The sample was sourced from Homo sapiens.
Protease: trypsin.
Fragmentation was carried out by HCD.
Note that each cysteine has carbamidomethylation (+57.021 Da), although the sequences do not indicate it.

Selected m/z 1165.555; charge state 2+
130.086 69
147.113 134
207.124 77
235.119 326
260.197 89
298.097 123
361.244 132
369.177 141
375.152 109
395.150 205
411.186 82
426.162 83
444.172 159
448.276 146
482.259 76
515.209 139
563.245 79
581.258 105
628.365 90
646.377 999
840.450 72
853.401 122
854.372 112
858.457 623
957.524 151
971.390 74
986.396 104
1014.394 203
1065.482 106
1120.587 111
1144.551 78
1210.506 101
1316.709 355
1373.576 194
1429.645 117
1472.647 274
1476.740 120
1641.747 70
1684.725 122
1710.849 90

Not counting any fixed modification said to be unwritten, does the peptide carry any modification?
Yes. What should be reported: carbamylation on the N-terminus.

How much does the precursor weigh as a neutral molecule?
Neutral mass: 2329.095 Da; formula: (m/z − 1.00728) × 2.

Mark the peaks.
147.113 y1; 260.197 y2; 361.244 y3; 448.276 y4; 646.377 y6; 858.457 y8; 957.524 y9; 1120.587 y10; 1316.709 y12; 1476.740 y13; 1710.849 y15; 375.152 b3; 1014.394 b9; 1210.506 b11; 1373.576 b12; 1472.647 b13; 1684.725 b15; 130.086 y1-NH3; 628.365 y6-H2O; 840.450 y8-H2O; 444.172 b4-H2O; 515.209 b5-H2O; 986.396 a9; 207.124 int PH-CO; 235.119 int PH; 298.097 int HC; 395.150 int PHC; 411.186 int PDPT

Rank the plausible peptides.
[Carbamyl]-TETSASPHCPVYVPDPTSTIK
Probability: 0.99

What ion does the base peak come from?
m/z 646.377: y6, the last 6 residues (PTSTIK), charge 1+.

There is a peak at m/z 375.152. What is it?
m/z 375.152 represents b3, namely the first 3 residues (TET), charge 1+.